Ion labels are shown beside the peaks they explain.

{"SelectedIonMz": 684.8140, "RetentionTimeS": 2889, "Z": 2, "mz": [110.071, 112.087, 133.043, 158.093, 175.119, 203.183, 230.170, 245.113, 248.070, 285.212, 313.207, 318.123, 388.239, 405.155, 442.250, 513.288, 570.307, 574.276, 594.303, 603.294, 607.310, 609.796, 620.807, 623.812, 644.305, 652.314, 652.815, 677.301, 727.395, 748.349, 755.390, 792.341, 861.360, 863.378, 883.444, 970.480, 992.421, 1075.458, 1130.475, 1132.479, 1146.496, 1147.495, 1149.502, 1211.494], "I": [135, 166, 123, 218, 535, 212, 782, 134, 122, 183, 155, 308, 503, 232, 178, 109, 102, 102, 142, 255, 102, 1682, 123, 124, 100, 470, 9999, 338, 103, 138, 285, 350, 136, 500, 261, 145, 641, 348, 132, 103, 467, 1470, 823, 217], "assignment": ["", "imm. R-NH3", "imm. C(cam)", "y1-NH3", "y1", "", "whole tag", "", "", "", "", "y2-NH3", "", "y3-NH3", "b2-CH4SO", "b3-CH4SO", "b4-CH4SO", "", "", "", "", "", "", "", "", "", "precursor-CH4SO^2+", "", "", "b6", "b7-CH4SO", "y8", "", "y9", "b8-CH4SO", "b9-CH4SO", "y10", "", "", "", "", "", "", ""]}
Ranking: {"(+229.16)-M(+15.99)EAGGGAQSC(+57.02)R": "strong, 90%"}
Mods: a TMT 6/10/11-plex tag on the N-terminus, oxidation on M1 and carbamidomethylation on C10 | Formula: C49[13C]4H90N17[15N]O20S2 | Matched intensity: 63% | Backbone bonds with an ion: 5 of 10 | From protein: Putative OxPP cycle protein OpcA (opcA, Q54709) | Protein positions: 389-399 | Protein's organism: Synechococcus elongatus | Residues whose order the peaks leave open: A7-C10

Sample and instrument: The biological material was derived from Synechococcus elongatus PCC 7942 = FACHB-805. Sample conditions: strain: PCC 7942; time: dawn; extract: soluble supernatant fraction. Digestion: trypsin. MS2 spectra: HCD, acquired on Orbitrap Fusion Lumos.